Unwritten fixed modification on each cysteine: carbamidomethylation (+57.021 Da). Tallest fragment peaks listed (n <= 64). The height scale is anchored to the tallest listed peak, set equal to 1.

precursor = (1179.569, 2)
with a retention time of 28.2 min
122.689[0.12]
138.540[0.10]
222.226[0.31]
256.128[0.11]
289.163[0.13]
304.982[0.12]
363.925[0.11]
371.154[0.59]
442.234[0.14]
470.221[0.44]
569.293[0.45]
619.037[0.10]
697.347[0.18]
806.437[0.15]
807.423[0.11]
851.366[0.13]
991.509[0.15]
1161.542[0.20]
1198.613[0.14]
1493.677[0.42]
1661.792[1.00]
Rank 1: PASDVVQPAPVHTQGQVNDENR
Conf.: 90%
PTMs: none
Chemical formula: C98H156N32O36
Explained intensity: 58%
Cleavages seen: 7 of 21
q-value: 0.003
Protein: Protein LSM14 homolog B (Lsm14b, Q8CGC4)
Location: 196-217
Organism: Mus musculus
Precursor neutral mass: 2357.123 Da
Residues the ladder does not order: P1-S3, P8-H12, T13-E20, N21-R22
Assignments:
1661.792 y15
371.154 b4
569.293 b6
470.221 b5
697.347 b7
1198.613 b12
289.163 y2
256.128 b3

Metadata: Derived from Mus musculus. Experimental condition: material: male germ cells; fraction: fraction 1. Digestion: trypsin. Recorded with HCD fragmentation (instrument: Q Exactive HF).